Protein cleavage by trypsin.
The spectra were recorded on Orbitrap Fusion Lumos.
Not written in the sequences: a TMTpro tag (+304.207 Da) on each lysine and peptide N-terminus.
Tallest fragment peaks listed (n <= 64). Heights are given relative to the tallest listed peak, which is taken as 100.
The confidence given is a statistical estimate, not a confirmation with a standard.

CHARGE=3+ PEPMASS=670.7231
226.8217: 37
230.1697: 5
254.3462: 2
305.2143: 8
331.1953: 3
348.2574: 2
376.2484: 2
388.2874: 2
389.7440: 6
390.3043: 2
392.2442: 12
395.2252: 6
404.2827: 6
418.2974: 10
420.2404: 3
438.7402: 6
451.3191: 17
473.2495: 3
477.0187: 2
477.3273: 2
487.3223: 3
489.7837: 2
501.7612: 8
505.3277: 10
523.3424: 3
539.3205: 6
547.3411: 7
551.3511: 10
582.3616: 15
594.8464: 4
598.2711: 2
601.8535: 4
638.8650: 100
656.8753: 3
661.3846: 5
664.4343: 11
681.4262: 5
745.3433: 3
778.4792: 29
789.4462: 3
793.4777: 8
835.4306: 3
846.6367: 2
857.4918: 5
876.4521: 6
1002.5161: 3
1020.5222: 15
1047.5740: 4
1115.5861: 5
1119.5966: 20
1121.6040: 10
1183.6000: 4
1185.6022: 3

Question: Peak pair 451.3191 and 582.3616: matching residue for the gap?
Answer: The step is 131.0425; methionine (M) has residue mass 131.0405 and matches it.

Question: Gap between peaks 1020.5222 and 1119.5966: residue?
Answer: Delta = 99.0744; match: valine (V) (residue mass 99.0684).

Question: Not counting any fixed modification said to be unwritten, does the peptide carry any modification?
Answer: No modifications to list.

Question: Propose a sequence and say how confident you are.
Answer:
  IENQSSGVIPVMK | confident, 99%

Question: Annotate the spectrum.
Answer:
* 778.4792 = y4
* 1119.5966 = b8
* 451.3191 = y1
* 582.3616 = y2
* 1020.5222 = b7
* 418.2974 = b1
* 305.2143 = cleaved tag
* 547.3411 = b2
* 389.7440 = y4++
* 681.4262 = y3
* 661.3846 = b3
* 789.4462 = b4
* 1002.5161 = b7-H2O
* 390.3043 = a1